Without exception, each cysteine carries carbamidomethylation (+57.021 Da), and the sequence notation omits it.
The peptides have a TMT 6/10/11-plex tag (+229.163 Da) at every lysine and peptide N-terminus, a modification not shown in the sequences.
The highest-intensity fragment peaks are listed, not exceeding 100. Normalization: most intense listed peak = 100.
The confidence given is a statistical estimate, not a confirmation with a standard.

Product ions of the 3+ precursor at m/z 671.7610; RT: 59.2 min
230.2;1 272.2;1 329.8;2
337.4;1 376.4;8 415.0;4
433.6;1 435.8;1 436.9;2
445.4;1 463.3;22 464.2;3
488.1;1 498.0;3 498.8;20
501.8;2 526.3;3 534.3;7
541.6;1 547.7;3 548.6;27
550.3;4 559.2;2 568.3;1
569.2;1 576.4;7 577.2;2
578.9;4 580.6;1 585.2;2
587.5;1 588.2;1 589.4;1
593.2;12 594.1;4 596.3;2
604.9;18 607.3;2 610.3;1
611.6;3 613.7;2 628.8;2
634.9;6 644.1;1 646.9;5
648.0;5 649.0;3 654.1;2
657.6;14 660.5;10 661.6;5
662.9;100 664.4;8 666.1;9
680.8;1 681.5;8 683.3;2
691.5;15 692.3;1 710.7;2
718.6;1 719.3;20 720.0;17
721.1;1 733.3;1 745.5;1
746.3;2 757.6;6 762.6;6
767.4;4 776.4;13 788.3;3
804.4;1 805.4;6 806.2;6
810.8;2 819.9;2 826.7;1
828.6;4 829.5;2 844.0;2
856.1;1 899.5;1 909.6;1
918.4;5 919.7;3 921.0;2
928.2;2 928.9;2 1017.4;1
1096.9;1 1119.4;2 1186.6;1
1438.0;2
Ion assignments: y1 at 376.4, y2 at 463.3, y3 at 576.4, y4 at 691.5, y5 at 805.4, y6 at 918.4, y9++ at 593.2, y11++ at 664.4, b3 at 757.6, b4 at 828.6, b4++ at 415.0, b6++ at 498.8, b7++ at 548.6, b8++ at 604.9, b10++ at 719.3, b11++ at 776.4, p-H2O+++ at 666.1, y2 M+1 at 464.2, y3 M+1 at 577.2, y4 M+1 at 692.3, b4 M+1 at 829.5
Likeliest peptide: KVAAPAVLNDISK
Certainty: 99%
PTMs: only the fixed ones | Elemental formula: C83[13C]12H164N19[15N]3O24 | Backbone bonds with an ion: 10 of 12 | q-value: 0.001 | Source protein: Protein PRRC2C (Prrc2c, Q3TLH4) | Residues: 1947-1959 | Protein's organism: Mus musculus | Observed mass: 2012.261 Da | Specificity: one end was not made by the enzyme

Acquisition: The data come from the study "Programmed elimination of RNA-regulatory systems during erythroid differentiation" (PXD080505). The study covers Homo sapiens and Mus musculus. Conditions of this sample: material: sorted blood reticulocytes; method: TMT multiplexed, SPS-MS3 with FAIMS; fraction: BPRP fraction 04. Cleavage enzyme: trypsin. Which fragmentation method? CID. Fragment tolerance: 0.5 m/z.